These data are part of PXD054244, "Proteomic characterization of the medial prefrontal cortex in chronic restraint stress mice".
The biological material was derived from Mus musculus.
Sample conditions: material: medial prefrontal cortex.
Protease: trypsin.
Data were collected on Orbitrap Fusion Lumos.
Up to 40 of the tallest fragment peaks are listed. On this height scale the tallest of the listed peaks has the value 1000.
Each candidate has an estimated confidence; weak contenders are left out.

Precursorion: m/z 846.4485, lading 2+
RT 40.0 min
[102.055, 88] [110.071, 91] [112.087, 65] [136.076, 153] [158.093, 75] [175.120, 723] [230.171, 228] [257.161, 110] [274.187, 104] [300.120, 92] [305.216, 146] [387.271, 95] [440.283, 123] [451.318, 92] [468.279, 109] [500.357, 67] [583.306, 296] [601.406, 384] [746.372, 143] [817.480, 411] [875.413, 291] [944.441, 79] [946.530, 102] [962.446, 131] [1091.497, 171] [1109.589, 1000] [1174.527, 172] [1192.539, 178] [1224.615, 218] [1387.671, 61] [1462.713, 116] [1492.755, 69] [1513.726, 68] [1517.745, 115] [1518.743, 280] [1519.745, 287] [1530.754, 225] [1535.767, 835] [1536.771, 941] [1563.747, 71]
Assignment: [TMTpro]-YDYESETLIVR
Chance of being right: 99%
Mass error: +5.1 ppm
Cleavages seen: 10 of 10
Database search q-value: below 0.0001
Protein: Synaptotagmin-6 (Syt6, Q9R0N8)
Location: 240-250
Peaks accounted for:
[102.055, 88][E immonium] [110.071, 91][?] [112.087, 65][R-17 immonium] [136.076, 153][Y immonium] [158.093, 75][y1-17] [175.120, 723][y1] [230.171, 228][?] [257.161, 110][y2-17] [274.187, 104][y2] [300.120, 92][?] [305.216, 146][whole tag] [387.271, 95][y3] [440.283, 123][a1] [451.318, 92][?] [468.279, 109][b1] [500.357, 67][y4] [583.306, 296][b2] [601.406, 384][y5] [746.372, 143][b3] [817.480, 411][y7] [875.413, 291][b4] [944.441, 79][b5-18] [946.530, 102][y8] [962.446, 131][b5] [1091.497, 171][b6] [1109.589, 1000][y9] [1174.527, 172][b7-18] [1192.539, 178][b7] [1224.615, 218][y10] [1387.671, 61][?] [1462.713, 116][?] [1492.755, 69][?] [1513.726, 68][?] [1517.745, 115][?] [1518.743, 280][?] [1519.745, 287][?] [1530.754, 225][?] [1535.767, 835][?] [1536.771, 941][?] [1563.747, 71][?]